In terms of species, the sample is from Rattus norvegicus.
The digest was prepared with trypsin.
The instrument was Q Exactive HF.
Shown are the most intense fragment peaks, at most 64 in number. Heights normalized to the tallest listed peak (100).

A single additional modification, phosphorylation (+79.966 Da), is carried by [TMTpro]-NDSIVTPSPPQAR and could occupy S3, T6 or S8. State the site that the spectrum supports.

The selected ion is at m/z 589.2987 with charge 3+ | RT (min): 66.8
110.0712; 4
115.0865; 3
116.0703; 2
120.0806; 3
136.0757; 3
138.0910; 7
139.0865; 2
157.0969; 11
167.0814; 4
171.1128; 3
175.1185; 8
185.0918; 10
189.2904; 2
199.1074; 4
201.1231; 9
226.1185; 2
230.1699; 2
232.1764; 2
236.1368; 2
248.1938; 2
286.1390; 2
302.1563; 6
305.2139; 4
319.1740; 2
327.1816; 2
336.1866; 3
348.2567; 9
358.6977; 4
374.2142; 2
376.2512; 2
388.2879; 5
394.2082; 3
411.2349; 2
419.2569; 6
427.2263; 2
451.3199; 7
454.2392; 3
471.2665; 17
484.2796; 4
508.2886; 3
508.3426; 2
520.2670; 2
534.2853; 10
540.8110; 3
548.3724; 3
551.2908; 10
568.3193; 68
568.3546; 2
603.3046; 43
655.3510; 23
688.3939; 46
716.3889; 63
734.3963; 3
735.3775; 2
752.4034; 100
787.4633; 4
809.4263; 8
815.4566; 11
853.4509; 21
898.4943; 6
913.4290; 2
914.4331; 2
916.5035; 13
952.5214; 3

Supporting ion data: y8++ at 427.2263, y8 at 853.4509 and y9 at 952.5214. Fit: S3, not T6. Localization to S3 is in line with y6 at 655.3510, y7 at 752.4034 and y8 at 853.4509; localization to S8 is not. S3 bears the modification, and the peptide is [TMTpro]-NDS[Phospho]IVTPSPPQAR.

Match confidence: firm, 99%
Fragment annotation: internal PS-CO = 157.10, internal PS-H2O = 167.08, internal TP-CO = 171.11, y1 = 175.12, internal PS = 185.09, internal TP = 199.11, internal VT = 201.12, internal PQ = 226.12, y4++ = 236.14, internal TPS = 286.14, tag ion = 305.21, y6-H2O++ = 319.17, y3 = 374.21, internal PPQA = 394.21, b1 = 419.26, y8++ = 427.23, y4-NH3 = 454.24, y4 = 471.27, b2 = 534.29, y5-NH3 = 551.29, y5 = 568.32, b3-H3PO4 = 603.30, y6 = 655.35, b4-H3PO4 = 716.39, y7-H2O = 734.40, y7-NH3 = 735.38, y7 = 752.40, b5-H3PO4 = 815.46, y8 = 853.45, b5 = 913.43, b5 isotope = 914.43, b6-H3PO4 = 916.50, y9 = 952.52